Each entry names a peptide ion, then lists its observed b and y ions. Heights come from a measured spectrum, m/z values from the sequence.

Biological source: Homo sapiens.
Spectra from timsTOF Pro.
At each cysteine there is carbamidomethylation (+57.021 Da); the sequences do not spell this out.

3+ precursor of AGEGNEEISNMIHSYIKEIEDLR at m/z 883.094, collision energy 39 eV
	288.2030 / 95% y2
	429.1729 / 100% b5
	532.2725 / 65% y4
	687.2580 / 59% b7
	981.0117 / 49% y16++
	1045.5330 / 65% y17++
	1110.0543 / 49% y18++
	1178.6416 / 52% y9
	1195.5864 / 72% y20++
	1260.1078 / 67% y21++
	1265.6736 / 48% y10

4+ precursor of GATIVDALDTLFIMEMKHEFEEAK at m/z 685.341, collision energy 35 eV
	343.1976 / 100% b4
	704.8154 / 61% y11++
	752.3461 / 63% y6
	834.8917 / 70% y13++
	889.4050 / 45% y7
	1091.5316 / 61% y18++
	1149.0450 / 85% y19++

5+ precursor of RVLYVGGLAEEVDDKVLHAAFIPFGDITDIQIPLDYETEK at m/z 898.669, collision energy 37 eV
	369.2609 / 79% b3
	377.2031 / 38% y3
	497.7400 / 100% y8++
	554.2820 / 63% y9++
	618.3113 / 67% y10++
	784.3359 / 40% y6
	897.4200 / 34% y7
	929.5567 / 54% b9
	994.4728 / 86% y8
	1107.5569 / 56% y9
	1142.1102 / 41% b21++
	1198.6522 / 94% b22++
	1235.6154 / 62% y10
	1691.8877 / 9% b31++

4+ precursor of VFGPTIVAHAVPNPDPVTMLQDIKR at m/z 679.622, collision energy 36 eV
	531.3250 / 37% y4
	552.3157 / 66% y9++
	600.8421 / 74% y10++
	615.3501 / 51% b6
	652.3615 / 40% b13++
	658.3556 / 18% y11++
	659.3835 / 64% y5
	772.4676 / 68% y6
	812.4298 / 100% y14++
	903.5081 / 64% y7
	972.5060 / 57% b19++
	993.5516 / 57% b10
	1004.5557 / 31% y8
	1103.6241 / 13% y9
	1200.6769 / 57% y10

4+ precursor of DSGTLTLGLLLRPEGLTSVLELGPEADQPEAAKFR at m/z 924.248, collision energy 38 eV
	474.2195 / 7% b5
	575.2672 / 41% b6
	679.8386 / 100% y12++
	688.3512 / 35% b7
	708.3493 / 87% y13++
	745.3727 / 46% b8
	764.8914 / 64% y14++
	858.4567 / 55% b9
	946.5105 / 41% y8
	1114.5815 / 69% y21++
	1132.5746 / 26% y10
	1240.7260 / 12% b12
	1415.6914 / 16% y13

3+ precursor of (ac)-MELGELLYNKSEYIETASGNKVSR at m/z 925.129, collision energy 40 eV
	303.1009 / 20% b2
	330.6930 / 58% y6++
	460.2514 / 39% y9++
	473.2065 / 35% b4
	715.3331 / 26% b6
	747.4108 / 39% y7
	818.4479 / 28% y8
	834.9312 / 45% y15++
	891.9527 / 45% y16++
	919.4955 / 25% y9
	973.4843 / 100% y17++
	1048.5382 / 36% y10
	1086.5684 / 59% y19++
	1179.6005 / 72% y21++
	1236.1425 / 34% y22++
	1449.6930 / 24% b12

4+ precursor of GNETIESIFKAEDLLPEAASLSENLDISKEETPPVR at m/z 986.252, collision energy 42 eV
	301.1143 / 64% b3
	515.2460 / 29% b5
	569.3406 / 70% y5
	644.2886 / 29% b6
	698.3832 / 30% y6
	717.8410 / 48% b13++
	749.3990 / 70% y13++
	774.3831 / 58% b14++
	813.9203 / 75% y14++
	830.9250 / 43% b15++
	844.4047 / 30% b8
	857.4363 / 100% y15++
	979.4913 / 73% b18++
	991.4731 / 63% b9
	993.0129 / 88% y18++
	1028.5315 / 42% y19++
	1042.5527 / 37% y9
	1141.5791 / 80% y21++
	1155.6368 / 23% y10
	1434.6747 / 40% b13
	1549.7982 / 36% y28++
	1660.8429 / 14% b15